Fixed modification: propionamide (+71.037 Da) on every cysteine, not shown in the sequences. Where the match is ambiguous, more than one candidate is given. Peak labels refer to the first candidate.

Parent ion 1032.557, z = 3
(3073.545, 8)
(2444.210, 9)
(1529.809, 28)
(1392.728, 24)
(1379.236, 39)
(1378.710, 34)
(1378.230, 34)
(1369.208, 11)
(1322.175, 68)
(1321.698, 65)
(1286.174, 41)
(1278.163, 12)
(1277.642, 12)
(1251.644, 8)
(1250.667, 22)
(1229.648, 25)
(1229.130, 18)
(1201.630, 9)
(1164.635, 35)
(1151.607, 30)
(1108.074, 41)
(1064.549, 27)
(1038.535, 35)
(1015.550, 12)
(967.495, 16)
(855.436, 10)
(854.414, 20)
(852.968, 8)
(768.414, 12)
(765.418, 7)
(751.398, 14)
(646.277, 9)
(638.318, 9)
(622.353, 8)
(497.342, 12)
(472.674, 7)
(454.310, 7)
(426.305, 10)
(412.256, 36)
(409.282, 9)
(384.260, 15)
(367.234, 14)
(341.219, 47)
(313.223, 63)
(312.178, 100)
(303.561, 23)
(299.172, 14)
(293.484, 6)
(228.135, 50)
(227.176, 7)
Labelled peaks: 312.18 (y2+ +HR); 854.41 (y7+); 967.50 (y8+ +I); 1038.54 (y9+ +A); 1151.61 (y10+ +I); 1250.67 (y11+ +V); 1321.70 (y12+ +A); 1529.81 (y14+ +HA); 765.42 (y14++); 1064.55 (y20++); 1108.07 (y21++ +S); 1164.64 (y22++ +L); 1229.13 (y23++ +E); 1286.17 (y24++ +N); 1378.23 (y26++ +LA); 228.14 (b3+ +IGG); 341.22 (b4+ +I); 454.31 (b5+ +L); 768.41 (b8+ +ANE); 1392.73 (b28++); 1277.64 (y24-NH3++); 1369.21 (y26-H2O++); 622.35 (b7-NH3+); 751.40 (b8-NH3+); 313.22 (a4+); 426.31 (a5+); 227.18 (IL internal); 299.17 (LAN internal); 412.26 (ILAN internal)
Possible sequences:
- IGGILANELSVDEAALHAAVIAINEAIDHR (99%)
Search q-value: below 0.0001
Protein match: Ras GTPase-activating-like protein IQGAP1 (IQGAP1, A0A3Q1MIB0)
Precursor neutral mass: 3094.649 Da
Order not shown by the fragments: I1-G3, V11-L16, H17-A18, N24-D28, H29-R30

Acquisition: Sample source (organism): Bos taurus. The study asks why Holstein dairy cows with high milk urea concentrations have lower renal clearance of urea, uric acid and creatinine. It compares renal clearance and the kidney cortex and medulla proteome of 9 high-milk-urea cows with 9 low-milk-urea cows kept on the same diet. The sample: strain: German Holstein; material: kidney cortex and medulla; medium: total mixed ration, 15% crude protein. The proteins had been digested by trypsin. Spectra were acquired on Q Exactive HF.